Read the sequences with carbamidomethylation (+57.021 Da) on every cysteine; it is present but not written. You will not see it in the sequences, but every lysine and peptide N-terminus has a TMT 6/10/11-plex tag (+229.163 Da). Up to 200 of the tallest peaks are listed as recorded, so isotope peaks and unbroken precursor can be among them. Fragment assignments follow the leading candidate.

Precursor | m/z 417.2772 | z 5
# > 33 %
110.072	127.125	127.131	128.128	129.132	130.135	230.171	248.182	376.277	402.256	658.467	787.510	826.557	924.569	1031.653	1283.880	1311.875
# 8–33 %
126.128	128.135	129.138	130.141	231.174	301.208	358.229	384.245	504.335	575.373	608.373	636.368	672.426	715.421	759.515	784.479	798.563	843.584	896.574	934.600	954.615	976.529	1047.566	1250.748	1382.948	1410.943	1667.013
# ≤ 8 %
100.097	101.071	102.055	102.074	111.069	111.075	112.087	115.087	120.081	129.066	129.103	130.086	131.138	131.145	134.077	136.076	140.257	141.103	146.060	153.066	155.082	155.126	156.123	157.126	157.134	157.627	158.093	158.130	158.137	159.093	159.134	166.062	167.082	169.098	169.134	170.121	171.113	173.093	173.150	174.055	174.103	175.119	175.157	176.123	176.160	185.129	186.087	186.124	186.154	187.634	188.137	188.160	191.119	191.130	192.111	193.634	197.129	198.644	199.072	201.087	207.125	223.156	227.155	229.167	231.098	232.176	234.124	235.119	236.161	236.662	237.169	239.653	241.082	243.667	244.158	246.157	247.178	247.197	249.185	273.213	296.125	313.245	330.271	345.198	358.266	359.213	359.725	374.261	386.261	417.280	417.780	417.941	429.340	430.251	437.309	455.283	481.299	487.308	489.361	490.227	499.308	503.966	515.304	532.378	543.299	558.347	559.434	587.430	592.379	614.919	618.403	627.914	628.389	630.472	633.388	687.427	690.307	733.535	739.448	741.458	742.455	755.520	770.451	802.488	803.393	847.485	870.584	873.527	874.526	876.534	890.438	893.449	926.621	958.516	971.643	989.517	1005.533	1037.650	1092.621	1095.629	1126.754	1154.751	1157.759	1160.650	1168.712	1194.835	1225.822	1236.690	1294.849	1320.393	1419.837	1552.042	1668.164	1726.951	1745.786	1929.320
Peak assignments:
376.28 y1 +K
504.34 y2 +Q
575.37 y3 +A
672.43 y4 +P
587.43 b1 +K
658.47 b2 +A
755.52 b3 +P
826.56 b4 +A
954.62 b5 +Q
1311.88 b6 +K
1410.94 b7 +V
358.27 y1-H2O
487.31 y2-NH3
244.16 y2-NH3^2+
558.35 y3-NH3
1294.85 b6-NH3
559.43 a1
630.47 a2
798.56 a4
926.62 a5
1283.88 a6
1382.95 a7
417.28 precursor^5+
101.07 immonium Q
230.17 whole tag
126.13 reporter ion
127.13 reporter ion
127.13 reporter ion
128.13 reporter ion
128.14 reporter ion
129.13 reporter ion
129.14 reporter ion
130.14 reporter ion
130.14 reporter ion
131.14 reporter ion
131.15 reporter ion
102.07 immonium Q M+1
231.17 whole tag M+1
232.18 whole tag M+2
Call: KAPAQKVPAQK
Est. probability: 99%
Modified residues: only the fixed ones
Calculated mass: 2081.3496 Da
Share of listed intensity explained: 50%
Bonds covered: 10 of 10
Protein match: Large ribosomal subunit protein eL14 (RPL14, P50914)
Location: 172-182

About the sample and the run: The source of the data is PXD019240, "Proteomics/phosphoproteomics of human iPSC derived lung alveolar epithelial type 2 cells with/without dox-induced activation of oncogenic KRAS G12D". This sample is of Homo sapiens origin. Sample conditions: strain: iPSC line with NKX2-1 GFP and SFTPC tdTomato reporters; material: iPSC-derived alveolar epithelial type 2 cells; genotype: doxycycline-inducible KRAS G12D in AAVS1; extract: whole proteome; tmt mix: doxycycline vs vehicle. Peptides were produced with trypsin as the protease. Instrument for these spectra: Q Exactive HF-X. These are deconvoluted peaks, so an ion of higher charge, the precursor included, can appear at its 1+ m/z.